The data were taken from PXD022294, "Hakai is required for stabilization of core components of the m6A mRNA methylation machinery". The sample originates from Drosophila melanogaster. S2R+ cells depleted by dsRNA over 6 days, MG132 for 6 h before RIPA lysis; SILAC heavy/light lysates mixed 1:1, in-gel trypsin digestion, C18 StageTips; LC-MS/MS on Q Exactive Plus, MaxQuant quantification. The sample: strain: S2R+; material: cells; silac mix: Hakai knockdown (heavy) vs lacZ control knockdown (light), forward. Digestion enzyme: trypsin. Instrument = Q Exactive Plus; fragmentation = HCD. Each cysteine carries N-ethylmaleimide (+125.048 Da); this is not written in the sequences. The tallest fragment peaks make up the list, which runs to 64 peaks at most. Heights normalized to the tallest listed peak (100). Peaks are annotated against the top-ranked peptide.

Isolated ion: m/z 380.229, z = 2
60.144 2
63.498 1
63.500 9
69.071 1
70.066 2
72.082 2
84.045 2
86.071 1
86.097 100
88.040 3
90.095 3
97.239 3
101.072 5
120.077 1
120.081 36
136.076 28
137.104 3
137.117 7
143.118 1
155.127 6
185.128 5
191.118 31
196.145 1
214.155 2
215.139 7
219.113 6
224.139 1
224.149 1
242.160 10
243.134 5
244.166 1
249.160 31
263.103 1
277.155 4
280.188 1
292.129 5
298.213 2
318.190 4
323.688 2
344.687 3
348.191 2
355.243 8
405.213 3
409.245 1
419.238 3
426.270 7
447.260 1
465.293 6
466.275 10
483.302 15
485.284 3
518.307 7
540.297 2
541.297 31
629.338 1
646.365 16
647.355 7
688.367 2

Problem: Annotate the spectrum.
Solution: {"155.127": "y1 +K[Label:13C(6)15N(2)]", "242.160": "y2 +S", "355.243": "y3 +I", "483.302": "y5 +AG", "646.365": "y6 +Y", "323.688": "y6(2+)", "277.155": "b2 +LY", "348.191": "b3 +A", "405.213": "b4 +G", "137.117": "y1-18", "224.149": "y2-18", "465.293": "y5-18", "466.275": "y5-17", "629.338": "y6-17", "249.160": "a2", "292.129": "int. YAG", "86.097": "imm. L/I", "136.076": "imm. Y"}

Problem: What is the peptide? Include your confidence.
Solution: LYAGISK[Label:13C(6)15N(2)] - secure, 99%

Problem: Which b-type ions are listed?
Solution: b2, b3 and b4.

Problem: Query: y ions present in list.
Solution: y1, y2, y3, y5 and y6.